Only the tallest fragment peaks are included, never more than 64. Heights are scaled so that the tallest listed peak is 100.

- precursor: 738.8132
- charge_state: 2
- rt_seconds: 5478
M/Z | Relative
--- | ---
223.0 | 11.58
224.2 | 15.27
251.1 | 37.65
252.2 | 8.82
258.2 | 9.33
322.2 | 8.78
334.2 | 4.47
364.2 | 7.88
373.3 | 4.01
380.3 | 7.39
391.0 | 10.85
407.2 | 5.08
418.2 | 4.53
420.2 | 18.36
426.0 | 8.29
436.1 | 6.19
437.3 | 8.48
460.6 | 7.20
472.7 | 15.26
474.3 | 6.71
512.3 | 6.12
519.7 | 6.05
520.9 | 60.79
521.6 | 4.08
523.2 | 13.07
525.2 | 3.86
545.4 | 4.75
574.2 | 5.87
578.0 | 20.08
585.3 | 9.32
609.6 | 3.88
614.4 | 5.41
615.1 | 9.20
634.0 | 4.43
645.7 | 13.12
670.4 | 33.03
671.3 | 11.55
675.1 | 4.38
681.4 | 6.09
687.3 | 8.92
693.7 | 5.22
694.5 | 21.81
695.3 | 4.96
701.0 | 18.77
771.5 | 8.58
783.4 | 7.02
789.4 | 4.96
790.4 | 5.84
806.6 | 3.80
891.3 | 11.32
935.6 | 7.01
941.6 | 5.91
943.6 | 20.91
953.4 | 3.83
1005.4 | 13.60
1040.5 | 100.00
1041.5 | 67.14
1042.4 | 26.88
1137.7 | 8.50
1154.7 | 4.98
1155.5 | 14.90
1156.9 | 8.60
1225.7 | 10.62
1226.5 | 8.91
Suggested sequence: SYAN[Deamidated]PC[Carbamidomethyl]IFC[Carbamidomethyl]SEK, high, 95%
Modified residues: deamidation on N4, carbamidomethylation on C6 and carbamidomethylation on C9
Monoisotopic mass: 1475.6061 Da
Mass error: +3.9 ppm
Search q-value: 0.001
Measured neutral mass: 1475.612 Da
Residues whose order the peaks leave open: S1-Y2, C9-K12
Ion assignments: 223.0 -> a2+, 251.1 -> b2+, 258.2 -> y2-H2O+, 322.2 -> b3+, 420.2 -> b4-NH3+, 437.3 -> b4+, 520.9 -> y8++, 523.2 -> y4+, 670.4 -> y5+, 671.3 -> y5+ isotope, 694.5 -> b6+, 783.4 -> y6+, 789.4 -> b7-H2O+, 790.4 -> b7-NH3+, 943.6 -> y7+, 1040.5 -> y8+, 1041.5 -> y8+ isotope, 1155.5 -> y9+

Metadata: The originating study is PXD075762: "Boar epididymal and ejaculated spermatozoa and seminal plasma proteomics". The sample is from Sus scrofa domesticus. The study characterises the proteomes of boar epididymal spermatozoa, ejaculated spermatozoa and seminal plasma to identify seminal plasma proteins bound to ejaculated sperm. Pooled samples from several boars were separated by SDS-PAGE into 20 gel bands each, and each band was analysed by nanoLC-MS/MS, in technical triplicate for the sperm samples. Sample details: strain: Pietrain; material: ejaculated spermatozoa; health: mature fertile; fraction: gel band 19; extract: SDS extraction, SDS-PAGE in-gel tryptic digest. Proteolysis was carried out with trypsin. Fragmentation was carried out by CID, with LTQ Orbitrap Velos as the instrument. Fragment masses are of low resolution, good to about 0.5 m/z.